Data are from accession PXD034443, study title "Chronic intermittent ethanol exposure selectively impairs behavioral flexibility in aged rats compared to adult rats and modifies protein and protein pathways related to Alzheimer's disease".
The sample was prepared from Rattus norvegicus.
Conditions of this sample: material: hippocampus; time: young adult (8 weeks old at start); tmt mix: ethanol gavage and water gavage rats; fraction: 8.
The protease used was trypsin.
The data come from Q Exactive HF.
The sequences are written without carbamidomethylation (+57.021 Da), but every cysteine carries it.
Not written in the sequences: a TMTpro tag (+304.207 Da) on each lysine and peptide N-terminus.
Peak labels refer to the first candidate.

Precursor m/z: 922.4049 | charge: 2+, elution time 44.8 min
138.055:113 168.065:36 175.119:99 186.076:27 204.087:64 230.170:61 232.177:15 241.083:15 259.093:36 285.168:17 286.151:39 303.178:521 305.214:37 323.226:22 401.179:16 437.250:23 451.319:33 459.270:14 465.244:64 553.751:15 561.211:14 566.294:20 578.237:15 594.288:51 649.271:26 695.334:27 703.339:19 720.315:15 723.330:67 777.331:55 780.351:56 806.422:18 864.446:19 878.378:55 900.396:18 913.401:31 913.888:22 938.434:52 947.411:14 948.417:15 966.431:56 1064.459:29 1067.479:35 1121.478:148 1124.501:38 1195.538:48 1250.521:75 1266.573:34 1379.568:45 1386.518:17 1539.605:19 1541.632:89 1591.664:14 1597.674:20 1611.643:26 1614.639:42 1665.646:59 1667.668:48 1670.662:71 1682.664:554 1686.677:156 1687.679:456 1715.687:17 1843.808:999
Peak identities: 175.119 y1 | 285.168 y2-H2O | 286.151 y2-NH3 | 303.178 y2 | 305.214 intact tag | 401.179 y3-NH3 | 437.250 a1 | 465.244 b1 | 561.211 y4-NH3 | 566.294 a2 | 578.237 y4 | 594.288 b2 | 649.271 y5 | 695.334 a3 | 720.315 y6 | 723.330 b3 | 777.331 y7 | 780.351 b4 | 878.378 y8 | 913.401 p-H2O 2+ | 913.888 p-NH3 2+ | 938.434 a5 | 948.417 b5-H2O | 966.431 b5 | 1064.459 y9 | 1067.479 b6 | 1121.478 y10 | 1124.501 b7 | 1195.538 b8 | 1250.521 y11 | 1266.573 b9 | 1379.568 y12 | 1541.632 b11 | 1843.808 p
Assignment: CEEGWTGAACDQR
Confidence: secure
Also possible: nothing close
Share of listed intensity explained: 59%; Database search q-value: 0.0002; From protein: Teneurin-2 (Tenm2, Q9R1K2); Precursor neutral mass: 1842.795 Da